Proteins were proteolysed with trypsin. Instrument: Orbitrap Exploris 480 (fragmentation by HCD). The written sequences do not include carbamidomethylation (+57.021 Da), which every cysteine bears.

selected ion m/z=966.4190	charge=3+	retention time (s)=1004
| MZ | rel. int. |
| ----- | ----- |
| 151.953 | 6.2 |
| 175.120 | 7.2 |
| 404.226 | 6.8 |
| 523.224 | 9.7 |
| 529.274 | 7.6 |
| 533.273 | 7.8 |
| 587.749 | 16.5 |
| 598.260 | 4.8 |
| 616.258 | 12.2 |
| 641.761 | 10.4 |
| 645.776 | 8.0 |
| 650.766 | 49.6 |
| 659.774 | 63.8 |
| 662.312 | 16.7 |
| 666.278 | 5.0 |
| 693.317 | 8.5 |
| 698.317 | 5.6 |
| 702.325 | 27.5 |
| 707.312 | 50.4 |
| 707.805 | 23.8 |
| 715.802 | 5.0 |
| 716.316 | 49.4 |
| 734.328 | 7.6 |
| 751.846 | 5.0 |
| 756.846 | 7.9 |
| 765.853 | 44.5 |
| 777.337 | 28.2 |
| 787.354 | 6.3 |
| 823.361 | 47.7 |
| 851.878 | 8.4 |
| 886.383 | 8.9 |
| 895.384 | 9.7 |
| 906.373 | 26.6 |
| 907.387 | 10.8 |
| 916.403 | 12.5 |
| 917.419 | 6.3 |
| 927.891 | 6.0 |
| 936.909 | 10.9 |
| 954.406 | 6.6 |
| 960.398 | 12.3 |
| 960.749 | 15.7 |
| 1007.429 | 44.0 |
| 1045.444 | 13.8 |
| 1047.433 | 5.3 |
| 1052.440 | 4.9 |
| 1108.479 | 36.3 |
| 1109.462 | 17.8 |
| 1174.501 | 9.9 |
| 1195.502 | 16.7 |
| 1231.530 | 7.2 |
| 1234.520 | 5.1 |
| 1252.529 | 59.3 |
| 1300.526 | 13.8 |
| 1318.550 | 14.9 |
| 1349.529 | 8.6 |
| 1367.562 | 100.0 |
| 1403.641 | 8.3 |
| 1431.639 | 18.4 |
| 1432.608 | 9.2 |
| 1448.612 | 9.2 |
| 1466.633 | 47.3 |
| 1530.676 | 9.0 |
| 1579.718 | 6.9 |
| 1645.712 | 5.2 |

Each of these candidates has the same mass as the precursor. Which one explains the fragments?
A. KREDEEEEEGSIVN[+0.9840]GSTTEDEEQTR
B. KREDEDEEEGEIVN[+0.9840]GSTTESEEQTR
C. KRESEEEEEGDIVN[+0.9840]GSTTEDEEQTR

Option A.

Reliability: almost certain, 99%
Matched peaks:
175.120: y1
404.226: y3
523.224: b8²⁺
529.274: b4
533.273: y4
587.749: b9²⁺
598.260: y10²⁺
616.258: b10²⁺
650.766: b11-H2O²⁺
659.774: b11²⁺
662.312: y5
707.312: b12-H2O²⁺
707.805: b12-NH3²⁺
716.316: b12²⁺
756.846: b13-H2O²⁺
765.853: b13²⁺
777.337: y6
787.354: b6
823.361: b14²⁺
851.878: b15²⁺
886.383: b16-H2O²⁺
895.384: b16²⁺
906.373: y7
916.403: b7
936.909: b17-H2O²⁺
960.749: parent-NH3³⁺
1007.429: y8
1045.444: b8
1047.433: y19-NH3²⁺
1052.440: b19-NH3²⁺
1108.479: y9
1109.462: b20-H2O²⁺
1174.501: b9
1195.502: y10
1231.530: b10
1234.520: y11-H2O
1252.529: y11
1300.526: b11-H2O
1318.550: b11
1349.529: y12-H2O
1367.562: y12
1403.641: a12
1431.639: b12
1448.612: y13-H2O
1466.633: y13
1530.676: b13
1579.718: y14
1645.712: b14